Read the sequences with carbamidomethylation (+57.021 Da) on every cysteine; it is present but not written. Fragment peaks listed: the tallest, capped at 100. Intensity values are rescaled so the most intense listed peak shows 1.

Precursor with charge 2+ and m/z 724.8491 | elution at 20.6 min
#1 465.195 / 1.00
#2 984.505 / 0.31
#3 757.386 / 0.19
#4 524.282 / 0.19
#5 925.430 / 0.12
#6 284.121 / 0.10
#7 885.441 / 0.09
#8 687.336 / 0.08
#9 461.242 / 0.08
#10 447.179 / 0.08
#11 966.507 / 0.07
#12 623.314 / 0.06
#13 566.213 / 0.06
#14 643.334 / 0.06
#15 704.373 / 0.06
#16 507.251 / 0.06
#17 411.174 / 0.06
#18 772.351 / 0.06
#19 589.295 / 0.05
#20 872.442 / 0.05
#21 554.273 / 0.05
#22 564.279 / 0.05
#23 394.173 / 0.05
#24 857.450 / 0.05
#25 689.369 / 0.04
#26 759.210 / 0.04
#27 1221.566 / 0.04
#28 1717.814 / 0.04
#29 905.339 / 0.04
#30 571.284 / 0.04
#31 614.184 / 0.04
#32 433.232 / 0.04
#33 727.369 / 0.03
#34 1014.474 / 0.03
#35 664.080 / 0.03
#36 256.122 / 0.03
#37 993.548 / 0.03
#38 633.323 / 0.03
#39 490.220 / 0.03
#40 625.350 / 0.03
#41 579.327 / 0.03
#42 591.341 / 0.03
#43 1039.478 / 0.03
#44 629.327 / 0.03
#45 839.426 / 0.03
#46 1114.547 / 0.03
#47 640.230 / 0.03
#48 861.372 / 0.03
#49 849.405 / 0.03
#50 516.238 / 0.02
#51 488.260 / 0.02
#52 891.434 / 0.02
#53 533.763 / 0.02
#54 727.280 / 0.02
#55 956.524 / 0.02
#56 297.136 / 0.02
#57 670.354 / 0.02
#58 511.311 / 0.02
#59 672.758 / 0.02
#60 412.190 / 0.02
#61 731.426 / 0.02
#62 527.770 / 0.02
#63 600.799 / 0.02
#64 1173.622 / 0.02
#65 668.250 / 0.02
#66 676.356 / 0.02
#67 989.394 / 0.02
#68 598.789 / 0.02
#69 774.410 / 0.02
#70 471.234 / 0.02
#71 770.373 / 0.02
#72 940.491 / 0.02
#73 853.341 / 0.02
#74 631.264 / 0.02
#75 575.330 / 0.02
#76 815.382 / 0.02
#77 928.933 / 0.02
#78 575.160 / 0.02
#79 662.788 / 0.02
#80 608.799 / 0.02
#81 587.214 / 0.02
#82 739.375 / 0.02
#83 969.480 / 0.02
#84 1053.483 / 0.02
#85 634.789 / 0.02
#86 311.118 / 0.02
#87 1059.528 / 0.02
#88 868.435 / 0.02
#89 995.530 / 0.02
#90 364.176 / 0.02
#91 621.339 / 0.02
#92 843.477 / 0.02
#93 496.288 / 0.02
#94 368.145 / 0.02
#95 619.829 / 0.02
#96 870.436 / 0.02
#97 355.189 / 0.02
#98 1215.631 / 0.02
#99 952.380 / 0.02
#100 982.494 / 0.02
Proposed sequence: INPAGAPTYVPGEY, probability 99%
Mods: none; Formula: C67H97N15O21; Monoisotopic mass: 1447.6983 Da; Matched intensity: 47%; Cleavages seen: 8 of 13; Precursor neutral mass: 1447.684 Da; Peptide ends: one end was not made by the enzyme
Peak assignments: y4 (465.195), b10 (984.505), b6 (524.282), y8 (925.430), int(PGE) (284.121), b9 (885.441), y4-H2O (447.179), b10-H2O (966.507), b8-H2O (704.373), b6-NH3 (507.251), a9 (857.450), y12 (1221.566), y10 (1053.483), y2 (311.118), b9-NH3 (868.435), b7 (621.339), a6 (496.288), y3 (368.145)

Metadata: The peptides come from proteins digested with trypsin. Acquisition was done on timsTOF Pro.